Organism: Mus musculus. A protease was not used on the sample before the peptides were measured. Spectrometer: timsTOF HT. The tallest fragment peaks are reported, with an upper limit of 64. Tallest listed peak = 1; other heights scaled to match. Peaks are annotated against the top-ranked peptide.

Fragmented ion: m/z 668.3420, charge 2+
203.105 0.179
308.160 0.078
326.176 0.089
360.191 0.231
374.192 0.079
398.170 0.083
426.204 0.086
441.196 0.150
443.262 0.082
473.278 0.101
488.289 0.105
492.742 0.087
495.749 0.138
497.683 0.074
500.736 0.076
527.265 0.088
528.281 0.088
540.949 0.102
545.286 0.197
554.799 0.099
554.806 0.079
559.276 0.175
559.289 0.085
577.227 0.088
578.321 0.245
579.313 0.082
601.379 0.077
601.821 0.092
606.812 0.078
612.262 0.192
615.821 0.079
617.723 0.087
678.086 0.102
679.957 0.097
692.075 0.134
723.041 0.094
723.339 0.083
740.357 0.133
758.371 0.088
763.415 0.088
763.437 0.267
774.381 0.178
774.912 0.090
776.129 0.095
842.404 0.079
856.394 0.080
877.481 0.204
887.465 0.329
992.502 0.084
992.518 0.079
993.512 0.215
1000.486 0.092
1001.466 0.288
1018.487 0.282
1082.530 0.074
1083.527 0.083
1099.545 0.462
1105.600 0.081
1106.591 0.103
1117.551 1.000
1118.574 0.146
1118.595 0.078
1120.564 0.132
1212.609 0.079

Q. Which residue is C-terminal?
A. S, serine.

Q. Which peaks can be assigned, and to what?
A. 578.321 = y5 | 763.437 = y7 | 877.481 = y8 | 992.502 = y9 | 1105.600 = y10 | 758.371 = b7 | 1018.487 = b9 | 1117.551 = b10 | 559.276 = b10++ | 615.821 = b11++ | 326.176 = b3-H2O | 441.196 = b4-H2O | 612.262 = b6-H2O | 740.357 = b7-H2O | 1000.486 = b9-H2O | 1001.466 = b9-NH3 | 500.736 = b9-H2O++ | 1099.545 = b10-H2O | 1212.609 = b11-H2O | 606.812 = b11-H2O++ | 203.105 = a2 | 360.191 = internal PYV | 473.278 = internal PYVI | 488.289 = internal KPYV

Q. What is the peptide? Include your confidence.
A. ETLDNGKPYVIS
Confidence: 99%

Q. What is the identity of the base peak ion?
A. The ion observed at m/z 1117.551 is b10. It represents the first 10 residues (ETLDNGKPYV), charge 1+.

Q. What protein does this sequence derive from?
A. Aldehyde dehydrogenase, mitochondrial (Aldh2, P47738), residues 125 to 136.

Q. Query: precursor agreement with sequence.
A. The m/z should be 668.3432 in theory, so the error is -1.8 ppm.

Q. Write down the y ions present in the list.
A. y5, y7, y8, y9 and y10.